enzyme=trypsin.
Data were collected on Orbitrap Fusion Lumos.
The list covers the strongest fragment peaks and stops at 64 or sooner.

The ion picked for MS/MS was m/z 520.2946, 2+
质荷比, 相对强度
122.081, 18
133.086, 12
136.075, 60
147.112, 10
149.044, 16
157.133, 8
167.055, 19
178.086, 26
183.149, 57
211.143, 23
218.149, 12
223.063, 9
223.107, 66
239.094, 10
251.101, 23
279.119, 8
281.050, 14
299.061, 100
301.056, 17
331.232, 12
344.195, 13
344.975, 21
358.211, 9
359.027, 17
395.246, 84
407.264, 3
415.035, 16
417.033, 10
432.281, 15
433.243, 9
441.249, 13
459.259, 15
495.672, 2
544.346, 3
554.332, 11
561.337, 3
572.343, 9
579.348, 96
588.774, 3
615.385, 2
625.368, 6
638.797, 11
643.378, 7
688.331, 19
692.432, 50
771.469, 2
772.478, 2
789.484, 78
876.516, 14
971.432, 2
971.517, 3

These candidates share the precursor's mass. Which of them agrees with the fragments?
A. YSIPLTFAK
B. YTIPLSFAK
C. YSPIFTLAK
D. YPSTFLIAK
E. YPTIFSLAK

YSPIFTLAK, listed as C.

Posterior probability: 0.99
Ions assigned: {"136.075": "imm(Y)", "147.112": "y1", "183.149": "PI-CO internal", "211.143": "PI internal", "218.149": "y2", "223.107": "a2", "251.101": "b2", "331.232": "y3", "358.211": "PIF internal", "395.246": "y7 2+", "432.281": "y4", "433.243": "FTLA internal", "459.259": "PIFT internal", "561.337": "y5-H2O", "572.343": "PIFTL internal", "579.348": "y5", "643.378": "PIFTLA internal", "692.432": "y6", "771.469": "y7-H2O", "789.484": "y7", "876.516": "y8"}